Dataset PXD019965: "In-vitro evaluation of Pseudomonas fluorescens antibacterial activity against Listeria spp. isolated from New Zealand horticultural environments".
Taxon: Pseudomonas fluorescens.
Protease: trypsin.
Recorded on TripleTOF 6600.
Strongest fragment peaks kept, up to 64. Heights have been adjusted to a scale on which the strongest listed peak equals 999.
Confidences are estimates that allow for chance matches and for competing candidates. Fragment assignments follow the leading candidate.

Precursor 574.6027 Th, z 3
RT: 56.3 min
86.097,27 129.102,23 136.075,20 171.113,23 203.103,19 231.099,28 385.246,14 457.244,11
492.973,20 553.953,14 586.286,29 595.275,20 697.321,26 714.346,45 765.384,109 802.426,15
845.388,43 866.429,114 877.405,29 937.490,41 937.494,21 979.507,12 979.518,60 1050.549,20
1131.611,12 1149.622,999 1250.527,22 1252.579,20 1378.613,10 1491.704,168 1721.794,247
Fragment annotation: y3 = 457.244, y4 = 586.286, y5 = 714.346, y6 = 877.405, y9 = 1250.527, y10 = 1378.613, y11 = 1491.704, b2 = 231.099, b7 = 845.388, y1-H2O = 129.102, y5-NH3 = 697.321, a2 = 203.103, prec = 1721.794, immonium L/I = 86.097, immonium Y = 136.075
Peptide: TEIKDEEYQEFYK (prob. 99%)
Formula: C78H112N16O28 | Mass error: +1.8 ppm | Bond coverage: 7 of 12 | Order not shown by the fragments: T1-E2, D5-E7, F11-K13
Likely also present: VALTGLTM(ox)AEK [z=2] - b2 = 171.113, b4 = 385.246, y5 = 595.275, y7 = 765.384, y8 = 866.429, y9 = 979.507, y10 = 1050.549